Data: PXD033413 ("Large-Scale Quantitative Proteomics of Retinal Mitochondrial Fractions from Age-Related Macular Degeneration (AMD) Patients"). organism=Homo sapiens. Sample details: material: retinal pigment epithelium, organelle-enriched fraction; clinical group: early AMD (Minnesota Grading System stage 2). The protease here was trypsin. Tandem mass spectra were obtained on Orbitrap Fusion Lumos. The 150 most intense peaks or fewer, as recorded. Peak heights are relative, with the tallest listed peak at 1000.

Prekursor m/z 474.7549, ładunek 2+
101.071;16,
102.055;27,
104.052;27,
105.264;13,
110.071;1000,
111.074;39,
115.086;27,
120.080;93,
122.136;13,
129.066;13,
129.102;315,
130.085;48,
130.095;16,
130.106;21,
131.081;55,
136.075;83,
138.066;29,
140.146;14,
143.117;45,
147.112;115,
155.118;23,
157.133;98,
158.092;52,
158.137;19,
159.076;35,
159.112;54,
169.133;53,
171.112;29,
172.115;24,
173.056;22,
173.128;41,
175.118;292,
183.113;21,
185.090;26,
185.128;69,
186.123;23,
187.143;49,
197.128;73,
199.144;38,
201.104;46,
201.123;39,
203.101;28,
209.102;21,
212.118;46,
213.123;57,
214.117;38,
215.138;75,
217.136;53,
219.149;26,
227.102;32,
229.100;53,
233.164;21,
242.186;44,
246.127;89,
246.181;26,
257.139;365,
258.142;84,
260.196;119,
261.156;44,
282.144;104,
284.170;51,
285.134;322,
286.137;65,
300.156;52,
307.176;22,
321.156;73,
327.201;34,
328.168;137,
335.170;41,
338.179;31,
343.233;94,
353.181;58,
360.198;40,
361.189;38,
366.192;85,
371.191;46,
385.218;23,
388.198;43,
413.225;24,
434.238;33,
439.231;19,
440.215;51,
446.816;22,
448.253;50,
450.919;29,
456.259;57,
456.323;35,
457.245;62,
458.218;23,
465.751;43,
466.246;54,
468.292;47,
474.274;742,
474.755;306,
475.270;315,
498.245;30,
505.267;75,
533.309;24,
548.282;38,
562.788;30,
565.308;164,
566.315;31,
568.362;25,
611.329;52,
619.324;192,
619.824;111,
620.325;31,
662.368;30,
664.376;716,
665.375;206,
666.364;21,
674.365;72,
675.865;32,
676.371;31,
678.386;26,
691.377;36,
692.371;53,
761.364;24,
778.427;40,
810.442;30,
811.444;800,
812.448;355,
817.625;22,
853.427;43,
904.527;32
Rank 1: HFVNLYR [0.99]
Monoisotopic mass: 947.4977 Da | Share of listed intensity explained: 50% | Bonds covered: 6 of 6 | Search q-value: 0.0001 | Source protein: 2-oxoglutarate and iron-dependent oxygenase domain-containing protein 3 (OGFOD3, Q6PK18) | Location: 157-163 | Taxon: Homo sapiens | Order not fixed by the main ion series: none
Ion assignments: 110.071 (imm. H), 111.074 (imm. H isotope), 120.080 (imm. F), 136.075 (imm. Y), 158.092 (y1-NH3), 175.118 (y1), 186.123 (int VN-CO), 214.117 (int VN), 257.139 (a2), 258.142 (a2 isotope), 285.134 (b2), 286.137 (b2 isotope), 321.156 (y2-NH3), 327.201 (int VNL), 338.179 (y2), 366.192 (b3-H2O), 434.238 (y3-NH3), 465.751 (prec-H2O²⁺), 466.246 (prec-NH3²⁺), 474.755 (prec²⁺), 498.245 (b4), 548.282 (y4-NH3), 565.308 (y4), 566.315 (y4 isotope), 611.329 (b5), 664.376 (y5), 665.375 (y5 isotope), 811.444 (y6), 812.448 (y6 isotope)